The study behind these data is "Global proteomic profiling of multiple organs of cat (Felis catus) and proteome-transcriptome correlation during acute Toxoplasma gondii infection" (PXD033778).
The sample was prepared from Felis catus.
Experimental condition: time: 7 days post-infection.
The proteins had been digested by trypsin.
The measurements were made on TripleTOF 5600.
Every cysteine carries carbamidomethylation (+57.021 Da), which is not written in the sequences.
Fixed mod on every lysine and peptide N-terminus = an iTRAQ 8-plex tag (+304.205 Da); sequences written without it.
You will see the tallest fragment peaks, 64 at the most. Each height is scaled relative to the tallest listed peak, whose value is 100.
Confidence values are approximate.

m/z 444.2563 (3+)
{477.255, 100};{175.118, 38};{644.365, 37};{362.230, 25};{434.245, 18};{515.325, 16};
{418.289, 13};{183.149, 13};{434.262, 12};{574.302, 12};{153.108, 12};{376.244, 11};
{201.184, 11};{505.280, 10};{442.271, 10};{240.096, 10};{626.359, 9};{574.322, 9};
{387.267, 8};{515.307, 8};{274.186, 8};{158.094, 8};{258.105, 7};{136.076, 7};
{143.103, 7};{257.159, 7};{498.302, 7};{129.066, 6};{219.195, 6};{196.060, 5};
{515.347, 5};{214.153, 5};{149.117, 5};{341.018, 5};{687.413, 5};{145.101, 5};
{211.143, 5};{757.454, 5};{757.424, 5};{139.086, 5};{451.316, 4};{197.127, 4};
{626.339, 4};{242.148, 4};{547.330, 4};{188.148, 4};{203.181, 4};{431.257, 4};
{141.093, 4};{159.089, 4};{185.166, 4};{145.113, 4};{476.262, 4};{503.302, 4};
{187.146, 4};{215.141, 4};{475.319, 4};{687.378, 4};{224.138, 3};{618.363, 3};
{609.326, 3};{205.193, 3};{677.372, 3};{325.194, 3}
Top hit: GDPLEQLVR
Certainty: firm
Modifications: only the fixed ones
Formula: C51[13C]7H99N16[15N]O18
Mass error: -6.6 ppm
Explained intensity: 55%
Bond coverage: 8 of 8
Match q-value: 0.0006
Taxon: Felis catus
Labelled peaks: b2+ 477.255, y1+ 175.118, y5+ 644.365, b1+ 362.230, y4+ 515.325, int(PL-CO) 183.149, b3+ 574.302, int(EQ-H2O) 240.096, y5-H2O+ 626.359, y3+ 387.267, y2+ 274.186, y1-NH3+ 158.094, int(EQ) 258.105, y2-NH3+ 257.159, y4-NH3+ 498.302, int(QL-CO) 214.153, int(PL) 211.143, y6+ 757.454, int(QL) 242.148, y8-H2O++ 476.262